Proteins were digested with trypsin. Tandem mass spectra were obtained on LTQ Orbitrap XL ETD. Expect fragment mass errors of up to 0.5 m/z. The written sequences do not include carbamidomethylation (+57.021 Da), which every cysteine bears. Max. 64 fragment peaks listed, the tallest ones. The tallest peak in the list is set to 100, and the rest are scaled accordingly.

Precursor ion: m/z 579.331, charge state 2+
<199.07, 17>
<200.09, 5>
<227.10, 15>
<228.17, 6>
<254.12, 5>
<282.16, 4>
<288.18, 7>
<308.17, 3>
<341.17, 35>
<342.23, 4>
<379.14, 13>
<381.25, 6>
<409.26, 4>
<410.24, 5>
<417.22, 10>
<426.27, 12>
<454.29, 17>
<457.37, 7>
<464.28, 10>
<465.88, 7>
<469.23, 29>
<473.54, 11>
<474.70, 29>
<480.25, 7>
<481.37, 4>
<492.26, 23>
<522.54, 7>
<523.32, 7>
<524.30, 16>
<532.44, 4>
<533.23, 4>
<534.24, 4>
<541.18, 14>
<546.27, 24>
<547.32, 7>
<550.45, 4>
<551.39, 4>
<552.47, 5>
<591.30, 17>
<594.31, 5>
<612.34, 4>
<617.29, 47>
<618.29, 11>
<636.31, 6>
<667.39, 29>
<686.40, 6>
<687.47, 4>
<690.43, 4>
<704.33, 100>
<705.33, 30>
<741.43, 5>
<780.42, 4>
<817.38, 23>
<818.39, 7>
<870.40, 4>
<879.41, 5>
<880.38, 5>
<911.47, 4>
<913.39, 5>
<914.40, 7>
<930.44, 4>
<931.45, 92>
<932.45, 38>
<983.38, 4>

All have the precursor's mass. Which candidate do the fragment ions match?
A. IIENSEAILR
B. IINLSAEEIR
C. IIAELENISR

Which one? B, IINLSAEEIR. The b and y ions that match come to 8 for A, 18 for B and 6 for C.

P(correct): 99%
Ion assignments:
199.07 → a(2)
227.10 → b(2)
288.18 → y(2)
341.17 → b(3)
409.26 → y(7) 2+
417.22 → y(3)
426.27 → a(4)
454.29 → b(4)
524.30 → b(5)-NH3
541.18 → b(5)
546.27 → y(4)
547.32 → y(4) isotope
594.31 → b(6)-H2O
612.34 → b(6)
617.29 → y(5)
618.29 → y(5) isotope
686.40 → y(6)-H2O
704.33 → y(6)
705.33 → y(6) isotope
741.43 → b(7)
817.38 → y(7)
818.39 → y(7) isotope
870.40 → b(8)
913.39 → y(8)-H2O
914.40 → y(8)-NH3
931.45 → y(8)
932.45 → y(8) isotope